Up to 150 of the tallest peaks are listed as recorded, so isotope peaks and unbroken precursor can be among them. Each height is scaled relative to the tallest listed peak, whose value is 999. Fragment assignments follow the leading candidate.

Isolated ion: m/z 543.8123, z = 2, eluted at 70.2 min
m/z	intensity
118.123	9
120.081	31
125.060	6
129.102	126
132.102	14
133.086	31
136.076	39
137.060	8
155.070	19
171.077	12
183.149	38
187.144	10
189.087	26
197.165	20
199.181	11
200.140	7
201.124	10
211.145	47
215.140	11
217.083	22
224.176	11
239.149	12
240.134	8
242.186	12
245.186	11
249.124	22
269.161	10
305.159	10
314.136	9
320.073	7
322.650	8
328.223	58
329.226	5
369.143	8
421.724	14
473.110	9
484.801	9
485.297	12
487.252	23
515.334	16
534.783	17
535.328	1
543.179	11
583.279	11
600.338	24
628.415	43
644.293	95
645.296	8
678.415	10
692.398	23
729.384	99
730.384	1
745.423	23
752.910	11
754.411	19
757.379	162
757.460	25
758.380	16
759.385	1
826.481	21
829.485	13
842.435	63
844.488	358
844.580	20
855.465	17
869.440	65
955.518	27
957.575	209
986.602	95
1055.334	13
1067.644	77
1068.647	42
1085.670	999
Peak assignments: y(1) = 132.10, a(2) = 215.14, y(2) = 245.19, b(7)++ = 421.72, y(4) = 515.33, y(5) = 628.42, y(6) = 757.46, y(7)-H2O = 826.48, b(7) = 842.44, y(7) = 844.49, b(8) = 955.52, y(8) = 957.58
Top candidate: EISELNRLI, probability 99%
Molecular formula: C47H83N13O16; Monoisotopic mass: 1085.6081 Da; Precursor neutral mass: 1085.610 Da; Order not fixed by the main ion series: N6-R7

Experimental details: Sampled organism(s): Homo sapiens. Experimental condition: material: primary tumor tissue (colon); clinical group: colorectal adenocarcinoma; extract: HLA class I peptides (W6/32 immunoprecipitation). Proteolytic digestion was not part of the sample preparation. Recorded on Orbitrap Ascend.